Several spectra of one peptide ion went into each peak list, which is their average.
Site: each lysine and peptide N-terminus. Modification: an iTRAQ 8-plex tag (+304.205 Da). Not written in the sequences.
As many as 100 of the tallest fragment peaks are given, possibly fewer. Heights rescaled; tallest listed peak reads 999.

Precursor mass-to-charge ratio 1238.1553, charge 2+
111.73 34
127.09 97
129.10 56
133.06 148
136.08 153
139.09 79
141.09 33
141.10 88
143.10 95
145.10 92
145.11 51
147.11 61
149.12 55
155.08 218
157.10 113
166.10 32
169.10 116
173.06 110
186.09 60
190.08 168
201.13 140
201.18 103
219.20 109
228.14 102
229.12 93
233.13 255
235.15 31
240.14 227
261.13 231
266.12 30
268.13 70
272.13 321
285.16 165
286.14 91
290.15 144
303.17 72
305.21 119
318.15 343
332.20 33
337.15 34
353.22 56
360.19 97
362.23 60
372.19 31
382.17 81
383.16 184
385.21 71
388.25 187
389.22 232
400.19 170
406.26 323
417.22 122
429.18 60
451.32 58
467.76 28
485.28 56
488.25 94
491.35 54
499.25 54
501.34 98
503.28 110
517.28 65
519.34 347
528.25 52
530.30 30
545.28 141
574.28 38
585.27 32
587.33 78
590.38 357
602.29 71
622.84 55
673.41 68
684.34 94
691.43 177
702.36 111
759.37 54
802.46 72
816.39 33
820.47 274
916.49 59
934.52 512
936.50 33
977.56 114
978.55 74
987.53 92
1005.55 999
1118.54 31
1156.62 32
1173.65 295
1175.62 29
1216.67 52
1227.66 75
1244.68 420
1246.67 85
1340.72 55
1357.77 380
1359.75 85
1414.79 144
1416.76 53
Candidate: TIATENAPAAIGPYVQGVDLGN
Confidence: very strong, 99%
Chemical formula: C102[13C]7H175N28[15N]O36 | Monoisotopic mass: 2474.2960 Da | Explained intensity: 76% | From protein: 2-iminobutanoate/2-iminopropanoate deaminase (ridA, P0AF93) | Residues: 4-25 | Organism: Escherichia coli
Interpreted peaks: 127.09: int GP-CO; 129.10: int GV-CO; 133.06: y1; 136.08: Imm-Y; 141.10: int AP-CO; 155.08: int GP; 157.10: int GV; 169.10: int AP; 173.06: y2-NH3; 186.09: int NA; 190.08: y2; 201.13: int DL-CO; 228.14: int VQ; 229.12: int DL; 233.13: int PY-CO; 240.14: int APA; 261.13: int PY; 272.13: int GVD; 285.16: y3-H2O; 286.14: y3-NH3; 303.17: y3; 305.21: intact tag; 318.15: int GPY; 353.22: int PAAI; 360.19: int PYV; 385.21: int GVDL; 400.19: y4-H2O; 406.26: b1; 417.22: int GPYV; 488.25: int PYVQ; 491.35: a2; 499.25: y5-H2O; 501.34: b2-H2O; 519.34: b2; 545.28: int PYVQG; 574.28: y6; 590.38: b3; 673.41: b4-H2O; 684.34: y7-H2O; 691.43: b4; 702.36: y7; 802.46: b5-H2O; 820.47: b5; 916.49: b6-H2O; 934.52: b6; 977.56: a7; 987.53: b7-H2O; 1005.55: b7; 1118.54: y11; 1156.62: b9-NH3; 1173.65: b9; 1216.67: a10; 1227.66: b10-NH3; 1244.68: b10; 1340.72: b11-NH3; 1357.77: b11; 1414.79: b12

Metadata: Organism(s): Escherichia coli. The technique used to fragment the peptides was HCD.